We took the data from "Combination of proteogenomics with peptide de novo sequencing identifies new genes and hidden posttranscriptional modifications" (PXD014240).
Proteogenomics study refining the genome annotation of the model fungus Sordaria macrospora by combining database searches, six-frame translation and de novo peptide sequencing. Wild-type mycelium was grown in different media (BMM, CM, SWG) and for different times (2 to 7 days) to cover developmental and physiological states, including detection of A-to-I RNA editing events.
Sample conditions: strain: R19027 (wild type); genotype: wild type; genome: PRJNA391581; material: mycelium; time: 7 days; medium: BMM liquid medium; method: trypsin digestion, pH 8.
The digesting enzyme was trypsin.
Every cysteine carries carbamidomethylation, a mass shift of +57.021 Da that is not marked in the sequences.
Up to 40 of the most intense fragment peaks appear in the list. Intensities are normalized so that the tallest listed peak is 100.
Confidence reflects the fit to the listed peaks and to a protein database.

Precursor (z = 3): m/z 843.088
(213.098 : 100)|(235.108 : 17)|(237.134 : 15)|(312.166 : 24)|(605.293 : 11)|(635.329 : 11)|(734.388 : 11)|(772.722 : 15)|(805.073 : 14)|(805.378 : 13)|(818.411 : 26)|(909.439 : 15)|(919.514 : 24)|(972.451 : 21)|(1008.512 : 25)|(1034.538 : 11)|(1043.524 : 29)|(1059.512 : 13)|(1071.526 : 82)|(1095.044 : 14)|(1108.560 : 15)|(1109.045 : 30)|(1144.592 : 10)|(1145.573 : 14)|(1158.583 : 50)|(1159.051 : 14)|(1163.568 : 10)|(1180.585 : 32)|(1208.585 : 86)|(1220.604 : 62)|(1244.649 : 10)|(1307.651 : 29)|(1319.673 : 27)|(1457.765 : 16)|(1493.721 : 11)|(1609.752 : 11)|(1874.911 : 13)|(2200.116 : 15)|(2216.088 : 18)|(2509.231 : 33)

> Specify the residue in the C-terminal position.
Glycine (G)

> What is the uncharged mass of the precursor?
Subtract 1.00728 from the m/z and multiply the result by 3: 2526.242 Da.

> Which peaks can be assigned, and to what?
y2 213.098 | b10 1208.585 | b9 1071.526 | y12 1220.604 | a10 1180.585 | a9 1043.524 | b11 1307.651 | y13 1319.673 | y9 919.514 | y3 312.166 | b8 972.451 | b20 2216.088 | a2 235.108 | internal VH 237.134 | b20++ 1108.560 | y11-H2O 1145.573 | b17-H2O 1874.911 | y7 734.388 | b13 1493.721 | y6 635.329 | y10 1034.538 | y11 1163.568

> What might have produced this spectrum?
DFNPDRLNVHVGEDGKVSHVVHG
Reliability: 0.99
Close rivals: none close

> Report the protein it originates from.
Proteinase inhibitor I78 (SMACR_03762, A0A8S8ZMD2), residues 60 to 82.